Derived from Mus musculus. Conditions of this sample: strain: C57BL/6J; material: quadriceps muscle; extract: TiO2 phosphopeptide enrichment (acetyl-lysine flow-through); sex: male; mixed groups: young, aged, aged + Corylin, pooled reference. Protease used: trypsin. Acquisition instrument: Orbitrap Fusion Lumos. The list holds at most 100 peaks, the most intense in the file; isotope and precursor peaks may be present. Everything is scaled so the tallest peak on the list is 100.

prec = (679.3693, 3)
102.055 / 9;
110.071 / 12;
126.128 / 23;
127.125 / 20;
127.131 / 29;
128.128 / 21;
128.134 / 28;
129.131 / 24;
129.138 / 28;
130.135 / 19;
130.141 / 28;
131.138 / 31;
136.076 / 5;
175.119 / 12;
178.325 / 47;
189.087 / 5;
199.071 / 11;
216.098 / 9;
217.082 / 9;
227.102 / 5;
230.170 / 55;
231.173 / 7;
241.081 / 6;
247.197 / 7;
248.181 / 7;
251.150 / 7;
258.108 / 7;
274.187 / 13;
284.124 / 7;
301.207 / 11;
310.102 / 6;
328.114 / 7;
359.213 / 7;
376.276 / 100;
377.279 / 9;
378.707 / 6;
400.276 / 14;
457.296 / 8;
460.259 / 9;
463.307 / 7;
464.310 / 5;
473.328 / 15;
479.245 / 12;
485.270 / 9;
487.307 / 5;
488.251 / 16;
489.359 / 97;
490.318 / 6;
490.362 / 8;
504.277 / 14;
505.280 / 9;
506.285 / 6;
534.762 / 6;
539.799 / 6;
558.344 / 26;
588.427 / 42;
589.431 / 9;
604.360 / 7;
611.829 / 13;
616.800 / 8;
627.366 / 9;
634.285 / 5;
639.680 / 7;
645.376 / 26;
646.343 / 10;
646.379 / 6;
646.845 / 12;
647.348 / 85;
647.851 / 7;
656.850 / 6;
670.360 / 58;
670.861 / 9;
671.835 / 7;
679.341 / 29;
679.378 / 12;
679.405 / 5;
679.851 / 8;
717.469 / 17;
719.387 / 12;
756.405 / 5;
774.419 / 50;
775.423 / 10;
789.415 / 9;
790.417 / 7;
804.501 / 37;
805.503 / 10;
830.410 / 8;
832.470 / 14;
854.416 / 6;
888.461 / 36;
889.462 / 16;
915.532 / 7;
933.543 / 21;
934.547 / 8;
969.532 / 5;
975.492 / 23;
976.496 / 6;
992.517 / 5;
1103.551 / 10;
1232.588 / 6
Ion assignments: 376.276 = y1 +K[+229.1629], 489.359 = y2 +I, 588.427 = y3 +V, 717.469 = y4 +E, 804.501 = y5 +S, 933.543 = y6 +E, 301.207 = b1 +[+229.1629]-A, 400.276 = b2 +V, 457.296 = b3 +G, 558.344 = b4 +T, 645.376 = b5 +S, 774.419 = b6 +E, 888.461 = b7 +N, 975.492 = b8 +S, 1103.551 = b9 +Q, 1232.588 = b10 +E, 915.532 = y6-18, 627.366 = b5-18, 756.405 = b6-18, 189.087 = int TS, 199.071 = int SE-18, 216.098 = int SQ, 217.082 = int SE, 258.108 = int QE, 102.055 = E immonium, 230.170 = intact tag, 126.128 = tag reporter, 127.125 = tag reporter, 127.131 = tag reporter, 128.128 = tag reporter, 128.134 = tag reporter, 129.131 = tag reporter, 129.138 = tag reporter, 130.135 = tag reporter, 130.141 = tag reporter, 131.138 = tag reporter, 231.173 = intact tag M+1, 377.279 = y1 M+1, 490.362 = y2 M+1, 589.431 = y3 M+1, 646.379 = b5 M+1, 775.423 = b6 M+1, 805.503 = y5 M+1, 889.462 = b7 M+1, 934.547 = y6 M+1, 976.496 = b8 M+1
Ranking:
- [+229.1629]-AVGTSENSQESEVIK[+229.1629] (99%)
PTMs: a TMT 6/10/11-plex tag on the N-terminus and a TMT 6/10/11-plex tag on K15
Elemental formula: C80[13C]8H148N20[15N]2O32
Calculated monoisotopic mass: 2035.0839 Da
Mass error: +1.1 ppm
Matched intensity: 61%
Protein's organism: Mus musculus
Measured neutral mass: 2035.086 Da
Peptide ends: one end was not made by the enzyme